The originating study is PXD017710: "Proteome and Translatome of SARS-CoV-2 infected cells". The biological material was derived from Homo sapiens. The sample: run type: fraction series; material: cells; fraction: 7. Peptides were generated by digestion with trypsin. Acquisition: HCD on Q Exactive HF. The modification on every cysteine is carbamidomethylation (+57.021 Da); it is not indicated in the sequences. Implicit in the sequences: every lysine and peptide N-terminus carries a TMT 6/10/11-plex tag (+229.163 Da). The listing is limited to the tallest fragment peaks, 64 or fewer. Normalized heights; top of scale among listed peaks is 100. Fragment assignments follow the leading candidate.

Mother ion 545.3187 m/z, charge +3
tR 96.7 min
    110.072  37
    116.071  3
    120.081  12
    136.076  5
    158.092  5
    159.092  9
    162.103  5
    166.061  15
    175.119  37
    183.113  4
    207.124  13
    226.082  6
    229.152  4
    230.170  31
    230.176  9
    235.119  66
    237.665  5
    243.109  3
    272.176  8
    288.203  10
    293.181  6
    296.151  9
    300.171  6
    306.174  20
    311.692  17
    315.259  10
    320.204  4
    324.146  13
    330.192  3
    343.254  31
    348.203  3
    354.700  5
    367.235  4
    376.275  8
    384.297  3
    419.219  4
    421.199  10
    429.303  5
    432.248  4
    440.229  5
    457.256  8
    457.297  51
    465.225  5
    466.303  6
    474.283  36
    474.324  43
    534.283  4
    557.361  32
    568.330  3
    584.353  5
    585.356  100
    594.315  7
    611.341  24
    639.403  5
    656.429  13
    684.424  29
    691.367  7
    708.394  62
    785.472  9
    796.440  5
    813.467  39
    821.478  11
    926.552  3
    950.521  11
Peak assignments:
110.072	H immonium
158.092	y1-NH3
159.092	W immonium
175.119	y1
207.124	PH-CO internal
230.170	intact tag
235.119	PH internal
243.109	NQ internal
272.176	WL-CO internal
288.203	y2
296.151	HW-CO internal
300.171	WL internal
306.174	y4++
315.259	a1
324.146	HW internal
343.254	b1
348.203	LPH internal
354.700	y5++
421.199	PHW internal
429.303	a2
457.256	y3-NH3
457.297	b2
474.283	y3
534.283	LPHW internal
557.361	a3
568.330	b3-NH3
585.356	b3
594.315	y4-NH3
611.341	y4
656.429	a4
684.424	b4
691.367	y5-NH3
708.394	y5
785.472	a5
796.440	b5-NH3
813.467	b5
821.478	y6
926.552	b6
950.521	y7
Putative IDs:
1) LNQVELPHWLR (confidence 99%)
Precursor mass error: +2.4 ppm | Cleavages seen: 10 of 10 | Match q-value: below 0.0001 | Residues whose order the peaks leave open: none